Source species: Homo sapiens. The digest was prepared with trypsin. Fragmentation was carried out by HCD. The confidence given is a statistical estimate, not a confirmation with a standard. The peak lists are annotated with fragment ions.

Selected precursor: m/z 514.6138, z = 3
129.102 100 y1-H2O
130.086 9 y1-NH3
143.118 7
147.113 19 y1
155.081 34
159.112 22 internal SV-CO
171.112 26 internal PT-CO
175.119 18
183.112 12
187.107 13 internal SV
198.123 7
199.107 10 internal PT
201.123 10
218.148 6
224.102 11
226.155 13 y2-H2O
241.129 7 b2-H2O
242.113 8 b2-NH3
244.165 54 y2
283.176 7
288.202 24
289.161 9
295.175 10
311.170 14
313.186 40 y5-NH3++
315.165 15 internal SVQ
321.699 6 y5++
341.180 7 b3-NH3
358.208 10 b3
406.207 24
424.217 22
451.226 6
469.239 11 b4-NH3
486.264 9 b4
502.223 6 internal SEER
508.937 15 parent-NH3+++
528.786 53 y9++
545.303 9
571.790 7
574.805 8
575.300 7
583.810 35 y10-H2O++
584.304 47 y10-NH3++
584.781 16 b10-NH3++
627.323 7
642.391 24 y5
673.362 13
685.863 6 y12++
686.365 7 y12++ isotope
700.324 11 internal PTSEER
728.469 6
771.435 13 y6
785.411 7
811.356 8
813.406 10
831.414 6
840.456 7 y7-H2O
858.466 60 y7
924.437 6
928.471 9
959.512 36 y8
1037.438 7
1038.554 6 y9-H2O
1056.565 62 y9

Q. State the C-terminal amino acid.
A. Lysine, symbol K.

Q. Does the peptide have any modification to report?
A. Yes, this peptide carries carbamylation on the N-terminus.

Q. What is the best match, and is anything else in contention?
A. (+43.01)-KSVQPTSEERIPK (firm)

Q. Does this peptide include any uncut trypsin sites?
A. The enzyme failed to cut after K1 and R10, giving a count of 2.